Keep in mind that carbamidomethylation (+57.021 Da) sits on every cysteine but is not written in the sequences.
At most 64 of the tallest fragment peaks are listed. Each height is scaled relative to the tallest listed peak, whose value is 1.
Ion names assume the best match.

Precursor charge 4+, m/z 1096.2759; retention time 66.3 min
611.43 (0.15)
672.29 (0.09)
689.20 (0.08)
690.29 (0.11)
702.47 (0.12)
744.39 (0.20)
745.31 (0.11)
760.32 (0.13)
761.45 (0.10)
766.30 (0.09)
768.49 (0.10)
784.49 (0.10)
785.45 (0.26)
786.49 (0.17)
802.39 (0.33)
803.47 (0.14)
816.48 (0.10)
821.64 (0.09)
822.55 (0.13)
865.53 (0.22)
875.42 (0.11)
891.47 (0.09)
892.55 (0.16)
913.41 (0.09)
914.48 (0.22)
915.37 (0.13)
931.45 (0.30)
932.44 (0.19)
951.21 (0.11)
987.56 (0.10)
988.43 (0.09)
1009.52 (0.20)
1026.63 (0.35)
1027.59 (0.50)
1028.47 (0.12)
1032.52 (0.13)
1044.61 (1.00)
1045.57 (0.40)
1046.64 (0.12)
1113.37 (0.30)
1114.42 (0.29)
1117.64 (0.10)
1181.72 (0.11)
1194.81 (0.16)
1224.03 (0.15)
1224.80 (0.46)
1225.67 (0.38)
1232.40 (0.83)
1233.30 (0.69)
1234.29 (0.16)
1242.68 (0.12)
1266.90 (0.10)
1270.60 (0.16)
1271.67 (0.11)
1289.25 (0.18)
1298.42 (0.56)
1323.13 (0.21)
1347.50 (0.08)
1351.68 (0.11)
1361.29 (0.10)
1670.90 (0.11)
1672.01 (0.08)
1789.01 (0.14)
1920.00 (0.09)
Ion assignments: y_9 (1044.61) | b_10-H2O or y_9-NH3 (1027.59) | y_9-H2O (1026.63) | y_30 3+ (1113.37) | b_8-H2O (785.45) | b_9-H2O (914.48) | b_8-H2O iso1 (786.49) | y_22 2+ (1224.03) | b_17 (1789.01) | b_9-H2O iso1 (915.37) | y_6-NH3 (760.32) | y_14 2+ (822.55) | y_10 (1181.72) | b_7 (690.29) | b_26-H2O 2+ (1361.29) | y_21 3+ (784.49) | b_7-H2O (672.29) | y_24 2+ (1347.50)
Best match: TTDVTGN[+0.9840]IELPEGTEMVM[+15.9949]PGDNTTMSVHLIHPVAMEEQLK
Confidence in the match: 75%
Measured neutral mass: 4381.074 Da

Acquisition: The sample analysed here came from Cutibacterium granulosum DSM 20700. Proteolysis: trypsin. The spectra come from Orbitrap Fusion Lumos, and fragmentation was by CID. Fragments were measured at unit resolution, so match them within 0.5 m/z.